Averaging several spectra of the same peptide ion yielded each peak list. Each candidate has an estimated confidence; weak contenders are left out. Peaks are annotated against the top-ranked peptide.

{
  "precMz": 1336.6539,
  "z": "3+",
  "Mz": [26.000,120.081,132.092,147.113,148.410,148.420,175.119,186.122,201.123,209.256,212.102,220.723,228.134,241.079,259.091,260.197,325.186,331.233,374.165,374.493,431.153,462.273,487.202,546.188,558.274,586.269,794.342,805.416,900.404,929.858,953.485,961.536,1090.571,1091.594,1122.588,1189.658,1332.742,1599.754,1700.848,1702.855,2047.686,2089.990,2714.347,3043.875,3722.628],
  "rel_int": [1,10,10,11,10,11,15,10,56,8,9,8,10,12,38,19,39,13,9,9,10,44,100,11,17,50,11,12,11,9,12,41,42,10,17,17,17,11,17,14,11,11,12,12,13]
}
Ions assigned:
y1 +K: 147.113
y2 +L: 260.197
y3 +A: 331.233
y4 +M: 462.273
y9: 961.536
y10 +E: 1090.571
y11 +V: 1189.658
y15: 1700.848
b4: 487.202
b5 +V: 586.269
a2: 201.123
a5: 558.274
int(LN): 228.134
int(EE-18): 241.079
int(EE): 259.091
Imm-F: 120.081
Rank 1: DIEEVYLN(+0.98)GDLEHGAPN(+0.98)ILNVSFNYVEGESLIMALK (0.45) or DIEEVYLN(+0.98)GDLEHGAPNILN(+0.98)VSFNYVEGESLIMALK (0.35) or DIEEVYLNGDLEHGAPN(+0.98)ILN(+0.98)VSFNYVEGESLIMALK (0.05) or another sequence or form (0.15)
Organism: Escherichia coli

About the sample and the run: Source organism: Escherichia coli. The technique used to fragment the peptides was HCD.